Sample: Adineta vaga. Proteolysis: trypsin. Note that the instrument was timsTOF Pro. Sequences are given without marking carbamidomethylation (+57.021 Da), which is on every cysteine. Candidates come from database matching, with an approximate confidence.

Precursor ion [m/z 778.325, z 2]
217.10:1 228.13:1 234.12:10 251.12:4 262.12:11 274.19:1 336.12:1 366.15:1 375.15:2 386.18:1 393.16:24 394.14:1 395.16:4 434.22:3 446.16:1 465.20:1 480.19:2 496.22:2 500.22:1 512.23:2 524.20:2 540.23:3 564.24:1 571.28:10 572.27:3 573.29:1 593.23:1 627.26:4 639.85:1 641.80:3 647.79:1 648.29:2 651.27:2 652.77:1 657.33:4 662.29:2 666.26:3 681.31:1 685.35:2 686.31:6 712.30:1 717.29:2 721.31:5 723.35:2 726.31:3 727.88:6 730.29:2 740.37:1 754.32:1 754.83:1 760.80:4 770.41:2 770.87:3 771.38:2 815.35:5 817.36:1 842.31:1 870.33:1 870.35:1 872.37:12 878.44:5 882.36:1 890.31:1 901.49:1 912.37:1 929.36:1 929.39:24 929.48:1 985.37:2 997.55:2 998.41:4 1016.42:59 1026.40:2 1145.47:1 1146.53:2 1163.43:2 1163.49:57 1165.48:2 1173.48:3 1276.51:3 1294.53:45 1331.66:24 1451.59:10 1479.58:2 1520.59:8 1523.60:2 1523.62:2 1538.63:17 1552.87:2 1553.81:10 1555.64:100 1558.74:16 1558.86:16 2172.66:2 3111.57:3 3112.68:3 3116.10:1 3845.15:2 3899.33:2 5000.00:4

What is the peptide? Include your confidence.
NFMFSGGEDHCVR
Confidence in the match: near certain, 99%

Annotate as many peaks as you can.
a2 (234.12), b2 (262.12), y2 (274.19), int. MFS (366.15), b3-H2O (375.15), b3 (393.16), y3 (434.22), y8 2+ (465.20), a4 (512.23), b4 (540.23), y4 (571.28), b5 (627.26), y5 (686.31), y12-H2O 2+ (712.30), y12 2+ (721.31), y6 (815.35), b8 (870.35), y7 (872.37), y8-NH3 (912.37), y8 (929.39), b9 (985.37), y9-H2O (998.41), y9 (1016.42), y10-H2O (1145.47), y10 (1163.49), y11-H2O (1276.51), y11 (1294.53), p (1555.64)

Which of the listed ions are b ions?
b2, b3, b4, b5, b8 and b9.

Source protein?
Target of rapamycin complex subunit lst8 (EDS130_LOCUS316, A0A813MHX0, Adineta ricciae), residues 299 to 311 (not unique: other genes encoding it, 2).